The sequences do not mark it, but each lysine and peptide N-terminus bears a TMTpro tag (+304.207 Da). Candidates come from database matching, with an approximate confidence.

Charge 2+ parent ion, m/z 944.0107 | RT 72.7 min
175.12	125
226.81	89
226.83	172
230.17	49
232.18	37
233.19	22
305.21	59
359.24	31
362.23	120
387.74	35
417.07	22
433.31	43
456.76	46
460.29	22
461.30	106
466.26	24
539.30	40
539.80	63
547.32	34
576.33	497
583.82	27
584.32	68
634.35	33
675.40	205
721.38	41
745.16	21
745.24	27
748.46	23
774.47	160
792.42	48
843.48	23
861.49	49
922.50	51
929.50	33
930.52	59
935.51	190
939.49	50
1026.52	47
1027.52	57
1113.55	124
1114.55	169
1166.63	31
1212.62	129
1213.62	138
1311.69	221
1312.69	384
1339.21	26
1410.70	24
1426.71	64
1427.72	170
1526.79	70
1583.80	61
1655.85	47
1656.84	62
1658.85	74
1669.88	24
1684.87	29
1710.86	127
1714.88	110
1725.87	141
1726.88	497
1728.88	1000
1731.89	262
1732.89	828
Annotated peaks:
576.33 → b3
1311.69 → y13
675.40 → b4
935.51 → prec-NH3++
1427.72 → b12
1114.55 → y11 iso1
774.47 → b5
1213.62 → y12 iso1
1212.62 → y12
175.12 → y1
1113.55 → y11
362.23 → b1
461.30 → b2
1426.71 → y14
305.21 → cleaved tag
930.52 → b7-H2O
1027.52 → y10 iso1
939.49 → y9
861.49 → b6
792.42 → y8
1026.52 → y10
433.31 → a2
721.38 → y7
547.32 → y5
634.35 → y6
359.24 → y3
1166.63 → b9
843.48 → b6-H2O
460.29 → y4
Assignment: GVDVVSSFASSSTLAR
P(correct): 99%
Competing matches: none close
PTMs: only the fixed ones
Chemical formula: C75[13C]7H136N20[15N]2O28
Theoretical neutral mass: 1886.0070 Da
Residues the ladder does not order: L14-A15

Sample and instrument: Proteins were cut into peptides with trypsin. Measured on Orbitrap Fusion Lumos.